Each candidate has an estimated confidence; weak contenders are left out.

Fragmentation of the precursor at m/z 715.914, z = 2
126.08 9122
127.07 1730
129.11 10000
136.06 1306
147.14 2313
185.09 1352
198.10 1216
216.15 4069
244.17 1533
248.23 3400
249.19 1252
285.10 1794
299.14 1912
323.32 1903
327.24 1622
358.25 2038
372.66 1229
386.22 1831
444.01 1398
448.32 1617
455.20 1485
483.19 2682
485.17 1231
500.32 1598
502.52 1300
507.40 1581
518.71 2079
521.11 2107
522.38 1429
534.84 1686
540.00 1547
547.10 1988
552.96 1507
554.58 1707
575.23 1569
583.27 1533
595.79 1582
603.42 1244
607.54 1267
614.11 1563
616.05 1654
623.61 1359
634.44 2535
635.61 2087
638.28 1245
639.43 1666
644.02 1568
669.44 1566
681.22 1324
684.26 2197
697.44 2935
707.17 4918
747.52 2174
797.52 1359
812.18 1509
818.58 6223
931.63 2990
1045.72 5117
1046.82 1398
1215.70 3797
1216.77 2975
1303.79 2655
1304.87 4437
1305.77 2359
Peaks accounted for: 129.11 is y1-H2O, 147.14 is y1, 198.10 is b2-H2O, 216.15 is b2, 248.23 is y2, 358.25 is a4, 386.22 is b4, 448.32 is y4, 500.32 is b5, 634.44 is y6, 707.17 is parent-H2O++, 747.52 is y7, 797.52 is b8, 818.58 is y8, 931.63 is y9, 1045.72 is y10, 1046.82 is y10 M+1, 1215.70 is y12, 1216.77 is y12 M+1
Leading candidate: SKGINLALGETVTK [0.99]
Modifications: none
Theoretical neutral mass: 1429.8140 Da
Explained intensity: 42%
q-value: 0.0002
Residues the ladder does not order: S1-K2, G3-I4, G9-E10, T11-V12

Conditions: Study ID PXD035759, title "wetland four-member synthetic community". Recorded for this sample: organism: Ruminiclostridium cellulolyticum + Desulfovibrio vulgaris + Methanospirillum hungatei + Methanosaeta concilii; strain: H10 + Hildenborough + JF-1 + GP6; material: cells (quad-culture cell pellet); medium: modified VM medium with 10 g/L cellulose. Digestion protease: trypsin. Acquired on LTQ Orbitrap Elite with HCD. Fragments were measured at unit resolution, so match them within 0.5 m/z.